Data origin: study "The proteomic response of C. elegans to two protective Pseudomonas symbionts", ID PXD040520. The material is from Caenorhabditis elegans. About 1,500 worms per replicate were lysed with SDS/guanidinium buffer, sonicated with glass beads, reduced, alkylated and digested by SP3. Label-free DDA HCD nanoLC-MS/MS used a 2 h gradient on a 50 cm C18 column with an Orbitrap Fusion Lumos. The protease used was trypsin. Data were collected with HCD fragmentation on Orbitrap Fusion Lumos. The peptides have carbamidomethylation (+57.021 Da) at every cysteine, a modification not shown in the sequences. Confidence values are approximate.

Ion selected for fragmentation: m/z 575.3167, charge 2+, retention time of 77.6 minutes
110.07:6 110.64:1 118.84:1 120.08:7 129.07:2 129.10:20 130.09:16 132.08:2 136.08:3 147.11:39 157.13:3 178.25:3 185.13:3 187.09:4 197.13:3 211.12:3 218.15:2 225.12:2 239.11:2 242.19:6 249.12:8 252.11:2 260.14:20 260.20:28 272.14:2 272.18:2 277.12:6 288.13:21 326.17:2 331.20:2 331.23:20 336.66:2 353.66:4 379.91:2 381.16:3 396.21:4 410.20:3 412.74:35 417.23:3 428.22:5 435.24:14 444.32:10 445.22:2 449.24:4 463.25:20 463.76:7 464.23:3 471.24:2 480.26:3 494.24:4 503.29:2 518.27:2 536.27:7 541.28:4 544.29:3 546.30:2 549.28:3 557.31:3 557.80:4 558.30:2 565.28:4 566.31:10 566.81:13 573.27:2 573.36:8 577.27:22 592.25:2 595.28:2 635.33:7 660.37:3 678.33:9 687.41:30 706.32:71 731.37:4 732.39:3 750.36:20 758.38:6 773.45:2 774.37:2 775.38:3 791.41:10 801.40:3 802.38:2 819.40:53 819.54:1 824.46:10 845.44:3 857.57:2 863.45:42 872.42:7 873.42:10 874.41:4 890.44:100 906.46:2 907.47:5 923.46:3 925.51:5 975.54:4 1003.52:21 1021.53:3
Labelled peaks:
147.11 y1 +K
260.20 y2 +L
331.23 y3 +A
444.32 y4 +I
573.36 y5 +E
687.41 y6 +N
824.46 y7 +H
412.74 y7^2
925.51 y8 +T
225.12 b2 +[Gln->pyro-Glu]-QL
326.17 b3 +T
577.27 b5 +HN
706.32 b6 +E
353.66 b6^2
819.40 b7 +I
410.20 b7^2
890.44 b8 +A
1003.52 b9 +L
129.10 y1-18
130.09 y1-17
242.19 y2-18
445.22 b4-18
801.40 b7-18
872.42 b8-18
197.13 a2
549.28 a5
791.41 a7
566.31 precursor-18^2
566.81 precursor-17^2
157.13 int(IA-28)
185.13 int(IA)
211.12 int(TH-28)
239.11 int(TH)
252.11 int(HN)
428.22 int(NEIA)
494.24 int(HNEI)
110.07 imm H
Ranked matches:
1. [Gln->pyro-Glu]-QLTHNEIALK | 99%
Modifications: cyclisation to pyroglutamate on the N-terminus | Monoisotopic mass: 1148.6190 Da | Bonds covered: 8 of 9 | From protein: Intermediate filament protein ifc-2 (ifc-2, Q21067) | Location: 200-209 | Species: Caenorhabditis elegans
Likely co-fragmented peptide: TWIDVSGSSAK [z=2] - y2 218.15, b2 288.13, y5 449.24, y6 536.27, y7 635.33, y8 750.36, y9 863.45